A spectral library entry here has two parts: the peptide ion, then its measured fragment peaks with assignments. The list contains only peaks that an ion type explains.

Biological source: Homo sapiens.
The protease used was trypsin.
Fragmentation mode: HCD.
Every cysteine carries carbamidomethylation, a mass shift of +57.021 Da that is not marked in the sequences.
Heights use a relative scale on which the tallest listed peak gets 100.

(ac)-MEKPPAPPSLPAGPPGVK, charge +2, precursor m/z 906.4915
129.101	95	y1-H2O
146.062	6	a1
147.111	7	y1
169.096	5	int PA
174.057	7	b1
195.113	10	int PP
226.117	5	int PAG
226.154	3	int KP
240.134	81	int EK-H2O
252.133	4	int GPP
254.150	5	int PGV
258.145	10	int EK
266.150	37	int PPA
323.207	4	int KPP
355.196	5	int EKP
363.202	5	int PPAP
394.244	4	int KPPA
395.229	7	int PPSL
400.255	12	y4
431.196	4	b3
477.246	3	int PAGPPG
497.308	34	y5
510.238	5	b4-H2O
510.297	4	y11++
528.249	26	b4
547.288	3	int PPAPPS
554.330	17	y6
558.824	35	y12++
563.319	7	int PAPPSL
668.342	4	a6
691.395	100	y15++
696.338	15	b6
722.419	62	y8
755.443	4	y16++
835.505	7	y9
922.536	5	y10
1019.589	22	y11
1090.562	5	b10
1098.628	3	y12-H2O
1116.641	98	y12
1187.679	16	y13
1284.732	40	y14
1381.784	77	y15
Match confidence: secure, 99%

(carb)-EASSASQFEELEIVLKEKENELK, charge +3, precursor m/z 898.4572
129.102	17	y1-H2O
145.061	30	a1
159.076	10	int AS
173.056	100	b1
216.098	19	a2
228.098	14	int ASS-H2O
244.092	72	b2
246.108	9	int ASS
260.196	13	y2
277.118	10	int FE
303.129	13	a3
313.114	23	b3-H2O
331.125	19	b3
354.164	11	int EEL-H2O
363.165	9	int SQF
372.176	11	int EEL
400.145	32	b4-H2O
406.159	12	int FEE
471.181	17	b5-H2O
503.280	18	y4
519.243	10	int FEEL
632.321	12	y5
760.415	15	y6
792.960	15	y13++
857.480	9	y14++
871.451	18	y7-H2O
889.460	39	y7
922.000	30	y15++
995.537	39	y16++
1017.555	34	y8
1050.561	9	y17-H2O++
1051.050	13	y17-NH3++
1059.561	13	y17++
1103.085	48	y18++
1130.639	36	y9
1138.607	18	y19++
1182.115	21	y20++
1225.631	13	y21++
1229.706	40	y10
1342.793	37	y11
1471.829	36	y12
1584.906	22	y13
1713.941	10	y14
1842.985	9	y15
Match confidence: secure, 99%

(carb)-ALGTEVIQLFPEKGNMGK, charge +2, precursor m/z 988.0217
120.081	9	imm(F)
147.113	7	y1
204.133	9	y2
228.134	13	b2
242.150	15	int IQ
270.108	13	int GTE-H2O
285.156	25	b3
288.118	7	int GTE
330.166	8	int TEV
341.219	7	int VIQ
355.197	19	int PEK
368.192	32	b4-H2O
386.203	21	b4
387.187	12	int GTEV
401.202	16	int LGTE
497.234	43	b5-H2O
506.238	18	y5
515.246	26	b5
596.303	9	b6-H2O
614.314	28	b6
634.333	23	y6
657.299	11	int PEKGNM
727.393	8	b7
735.395	8	b13++
842.416	10	y8-H2O
843.406	11	y8-NH3
860.429	100	y8
874.446	8	y16++
930.994	8	y17++
1007.497	60	y9
1120.570	20	y10
1230.619	12	y11-H2O
1231.614	20	y11-NH3
1248.644	22	y11
1361.716	31	y12
1460.773	15	y13
1589.816	9	y14
Match confidence: secure, 99%